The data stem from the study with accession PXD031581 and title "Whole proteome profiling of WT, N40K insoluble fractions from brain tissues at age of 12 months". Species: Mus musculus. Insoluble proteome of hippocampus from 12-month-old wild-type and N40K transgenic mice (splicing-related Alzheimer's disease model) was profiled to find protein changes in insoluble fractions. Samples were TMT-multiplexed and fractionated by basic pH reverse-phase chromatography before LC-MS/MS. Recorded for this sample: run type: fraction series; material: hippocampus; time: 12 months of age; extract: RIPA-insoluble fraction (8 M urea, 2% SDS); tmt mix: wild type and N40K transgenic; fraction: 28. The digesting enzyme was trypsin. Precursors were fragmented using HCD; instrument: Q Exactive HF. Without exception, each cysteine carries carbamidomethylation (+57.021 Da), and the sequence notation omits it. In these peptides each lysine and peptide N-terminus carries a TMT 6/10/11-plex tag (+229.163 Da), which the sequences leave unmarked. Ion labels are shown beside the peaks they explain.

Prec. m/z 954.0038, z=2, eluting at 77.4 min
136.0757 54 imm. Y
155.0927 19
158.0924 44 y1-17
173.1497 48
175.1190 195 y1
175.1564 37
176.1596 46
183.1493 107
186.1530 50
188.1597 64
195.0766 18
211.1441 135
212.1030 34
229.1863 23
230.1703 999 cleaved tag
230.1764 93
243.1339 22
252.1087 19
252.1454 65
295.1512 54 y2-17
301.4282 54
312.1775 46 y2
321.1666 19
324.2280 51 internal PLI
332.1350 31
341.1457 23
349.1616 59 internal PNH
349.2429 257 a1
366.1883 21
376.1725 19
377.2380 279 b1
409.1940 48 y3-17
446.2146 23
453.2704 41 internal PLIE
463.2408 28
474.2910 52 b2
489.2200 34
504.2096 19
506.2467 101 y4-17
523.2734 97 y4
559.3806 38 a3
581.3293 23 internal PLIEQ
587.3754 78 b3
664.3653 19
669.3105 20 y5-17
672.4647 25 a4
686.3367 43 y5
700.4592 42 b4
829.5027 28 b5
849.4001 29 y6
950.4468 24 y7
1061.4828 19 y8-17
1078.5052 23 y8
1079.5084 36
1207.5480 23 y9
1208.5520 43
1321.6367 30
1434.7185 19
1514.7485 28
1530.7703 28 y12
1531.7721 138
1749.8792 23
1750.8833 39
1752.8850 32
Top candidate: FPLIEQTYYPNHR (0.99)
PTMs: only the fixed ones | Monoisotopic mass: 1905.9940 Da | Precursor mass error: -0.5 ppm | Matched intensity: 66% | Backbone bonds with an ion: 11 of 12 | Protein match: Synapsin-2 (Syn2, Q64332) | Precursor neutral mass: 1905.993 Da | Order not fixed by the main ion series: P10-N11